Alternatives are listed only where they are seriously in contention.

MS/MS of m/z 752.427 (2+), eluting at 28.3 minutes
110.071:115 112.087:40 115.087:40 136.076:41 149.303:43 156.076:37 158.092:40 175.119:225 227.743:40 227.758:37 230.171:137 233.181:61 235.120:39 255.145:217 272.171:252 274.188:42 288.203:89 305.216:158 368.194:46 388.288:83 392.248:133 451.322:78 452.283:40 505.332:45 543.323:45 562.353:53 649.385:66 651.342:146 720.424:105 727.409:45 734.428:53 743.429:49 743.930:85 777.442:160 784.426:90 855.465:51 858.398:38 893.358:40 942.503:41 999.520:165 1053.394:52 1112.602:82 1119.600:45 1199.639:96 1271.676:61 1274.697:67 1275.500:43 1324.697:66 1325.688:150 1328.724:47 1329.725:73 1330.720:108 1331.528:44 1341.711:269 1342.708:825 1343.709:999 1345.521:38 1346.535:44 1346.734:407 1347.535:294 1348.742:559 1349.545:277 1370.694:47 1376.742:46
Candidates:
  (tmtpro)-SLGSAGPSGTLPR (prob. 99%)
PTMs: a TMTpro tag on the N-terminus; Calculated monoisotopic mass: 1502.8377 Da; Backbone bonds with an ion: 10 of 12; Protein match: RelA-associated inhibitor (PPP1R13L, Q8WUF5); Position in protein: 332-344; Order taken from the database: P7-S8, G9-T10
Matched peaks: immonium R-NH3 112.087, y1-NH3+ 158.092, y1+ 175.119, y2-NH3+ 255.145, y2+ 272.171, whole tag 305.216, b1+ 392.248, b2+ 505.332, y5+ 543.323, b3+ 562.353, b4+ 649.385, b5+ 720.424, y7+ 727.409, p-H2O++ 743.429, p-H2O++ iso1 743.930, b6+ 777.442, y8+ 784.426, y9+ 855.465, y10+ 942.503, y11+ 999.520, y12+ 1112.602, b10+ 1119.600, b12+ 1329.725, b12+ iso1 1330.720

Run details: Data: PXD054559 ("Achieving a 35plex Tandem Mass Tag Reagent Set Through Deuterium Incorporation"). The sample was taken from Homo sapiens. Recorded for this sample: material: cells. Cleavage enzyme: trypsin. Fragmentation mode: HCD.